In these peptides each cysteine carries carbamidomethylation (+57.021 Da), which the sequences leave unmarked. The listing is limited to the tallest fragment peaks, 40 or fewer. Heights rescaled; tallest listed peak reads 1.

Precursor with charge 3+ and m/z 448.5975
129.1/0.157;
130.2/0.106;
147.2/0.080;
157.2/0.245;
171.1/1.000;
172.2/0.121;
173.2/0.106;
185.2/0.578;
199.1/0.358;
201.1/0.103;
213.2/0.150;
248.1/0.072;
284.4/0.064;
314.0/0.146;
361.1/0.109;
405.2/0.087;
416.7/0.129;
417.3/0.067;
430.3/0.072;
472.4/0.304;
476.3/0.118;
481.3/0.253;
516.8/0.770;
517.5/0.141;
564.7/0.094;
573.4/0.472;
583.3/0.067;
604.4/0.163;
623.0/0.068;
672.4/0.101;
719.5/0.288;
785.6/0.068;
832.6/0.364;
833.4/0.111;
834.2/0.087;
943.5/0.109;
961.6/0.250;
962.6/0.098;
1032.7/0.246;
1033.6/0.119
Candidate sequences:
  VVIAEIDKDLTK (near certain)
Formula: C60H106N14O20 | Calculated mass: 1342.7708 Da | Error: -0.1 ppm | Explained intensity: 70% | Cleavages seen: 10 of 11 | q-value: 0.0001 | Protein match: Host cell attachment protein (BK022_07055, A0A1S1P7E1) | Position in protein: 125-136 | Taxon: Methylorubrum extorquens | Neutral mass: 1342.771 Da | Residues the ladder does not order: D9-L10
Explained peaks: 171.1 -> a2 | 516.8 -> y9²⁺ | 573.4 -> y10²⁺ | 832.6 -> y7 | 199.1 -> b2 | 472.4 -> y8-H2O²⁺ | 719.5 -> y6 | 481.3 -> y8²⁺ | 961.6 -> y8 | 1032.7 -> y9 | 604.4 -> y5 | 129.1 -> y1-H2O | 416.7 -> y7²⁺ | 1033.6 -> y9+i | 476.3 -> y4 | 833.4 -> y7+i | 943.5 -> y8-H2O | 962.6 -> y8+i | 147.2 -> y1 | 248.1 -> y2 | 623.0 -> y11²⁺ | 284.4 -> a3

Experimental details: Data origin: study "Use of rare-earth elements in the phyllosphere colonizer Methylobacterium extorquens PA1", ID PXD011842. The material is from Methylorubrum extorquens PA1. Digestion enzyme: trypsin. Acquisition details: instrument Orbitrap Fusion, fragmentation HCD. MS2 resolution: low (0.5 m/z tolerance).